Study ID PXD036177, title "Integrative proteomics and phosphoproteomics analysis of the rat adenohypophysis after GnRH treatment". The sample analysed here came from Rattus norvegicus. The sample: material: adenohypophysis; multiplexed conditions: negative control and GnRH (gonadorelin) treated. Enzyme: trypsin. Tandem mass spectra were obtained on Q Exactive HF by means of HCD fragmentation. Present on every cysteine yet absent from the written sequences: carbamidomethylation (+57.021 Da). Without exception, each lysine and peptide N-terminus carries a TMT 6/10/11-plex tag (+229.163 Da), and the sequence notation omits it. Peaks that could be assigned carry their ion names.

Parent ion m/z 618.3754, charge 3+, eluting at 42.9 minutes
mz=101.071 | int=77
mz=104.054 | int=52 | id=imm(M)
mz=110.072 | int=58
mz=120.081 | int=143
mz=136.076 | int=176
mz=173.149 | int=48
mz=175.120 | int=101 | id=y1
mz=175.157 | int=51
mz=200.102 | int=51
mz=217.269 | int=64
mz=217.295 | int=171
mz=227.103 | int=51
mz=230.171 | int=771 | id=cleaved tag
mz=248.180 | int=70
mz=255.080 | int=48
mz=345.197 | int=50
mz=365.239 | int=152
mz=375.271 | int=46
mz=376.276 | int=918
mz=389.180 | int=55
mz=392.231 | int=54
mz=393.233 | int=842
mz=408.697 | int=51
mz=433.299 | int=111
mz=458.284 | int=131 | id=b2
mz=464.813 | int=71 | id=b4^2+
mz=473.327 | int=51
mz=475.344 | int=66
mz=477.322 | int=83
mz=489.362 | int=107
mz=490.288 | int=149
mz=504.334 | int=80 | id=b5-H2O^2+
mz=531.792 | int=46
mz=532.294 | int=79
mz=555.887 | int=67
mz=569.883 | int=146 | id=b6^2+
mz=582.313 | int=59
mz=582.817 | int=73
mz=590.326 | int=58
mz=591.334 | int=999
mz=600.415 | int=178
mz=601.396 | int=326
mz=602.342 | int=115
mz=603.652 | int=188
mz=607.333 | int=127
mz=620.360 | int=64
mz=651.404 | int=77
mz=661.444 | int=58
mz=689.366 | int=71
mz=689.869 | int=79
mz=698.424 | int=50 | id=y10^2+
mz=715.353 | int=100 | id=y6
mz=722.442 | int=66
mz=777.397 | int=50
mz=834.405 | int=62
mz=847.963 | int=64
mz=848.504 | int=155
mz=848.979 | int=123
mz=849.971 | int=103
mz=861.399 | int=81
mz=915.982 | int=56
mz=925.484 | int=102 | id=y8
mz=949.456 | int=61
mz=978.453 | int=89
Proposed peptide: IDLKPLPPMTNR [strong, 90%]
Modifications: only the fixed ones
Monoisotopic mass: 1852.1010 Da
Mass error: +1.8 ppm
Share of listed intensity explained: 18%
Bond coverage: 4 of 11
From protein: RNA uridylyltransferase (Tut4, A0A8I6GFX3)
Location: 954-965
Species: Rattus norvegicus
Stretches of unproven order: I1-D2, L3-K4, P5-L6, P7-N11